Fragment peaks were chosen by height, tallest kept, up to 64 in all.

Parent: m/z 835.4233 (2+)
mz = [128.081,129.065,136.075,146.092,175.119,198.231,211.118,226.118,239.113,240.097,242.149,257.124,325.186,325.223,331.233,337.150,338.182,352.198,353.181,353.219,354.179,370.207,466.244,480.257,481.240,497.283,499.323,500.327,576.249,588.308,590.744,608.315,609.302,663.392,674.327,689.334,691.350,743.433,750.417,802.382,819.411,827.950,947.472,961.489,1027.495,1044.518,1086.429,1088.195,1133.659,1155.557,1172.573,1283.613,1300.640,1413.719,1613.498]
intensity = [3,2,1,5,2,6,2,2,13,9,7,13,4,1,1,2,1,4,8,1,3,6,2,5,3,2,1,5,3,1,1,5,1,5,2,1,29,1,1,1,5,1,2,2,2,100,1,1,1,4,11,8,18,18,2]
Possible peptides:
#1 QQIQQPQQPQQYR	firm, 99%
Mods: none
Formula: C71H112N24O23
Share of listed intensity explained: 84%
Bonds covered: 10 of 12
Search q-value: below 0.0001
Order not fixed by the main ion series: P9-Q10
Peak identities: 175.119 -> y1; 338.182 -> y2; 466.244 -> y3; 691.350 -> y5; 819.411 -> y6; 947.472 -> y7; 1044.518 -> y8; 1172.573 -> y9; 1300.640 -> y10; 1413.719 -> y11; 257.124 -> b2; 370.207 -> b3; 674.327 -> y5-NH3; 802.382 -> y6-NH3; 1027.495 -> y8-NH3; 1155.557 -> y9-NH3; 1283.613 -> y10-NH3; 239.113 -> b2-H2O; 240.097 -> b2-NH3; 352.198 -> b3-H2O; 353.181 -> b3-NH3; 480.257 -> b4-H2O; 481.240 -> b4-NH3; 608.315 -> b5-H2O; 609.302 -> b5-NH3; 961.489 -> b8-H2O; 226.118 -> internal QP; 242.149 -> internal QI; 354.179 -> internal QQP; 136.075 -> immonium Y

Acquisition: The biological material was derived from Schistosoma mansoni. Experimental condition: material: esophageal fragment of adult worm; time: adult, 45 days after mouse infection. Enzyme used for proteolysis: trypsin. The measurements were made on Q Exactive HF.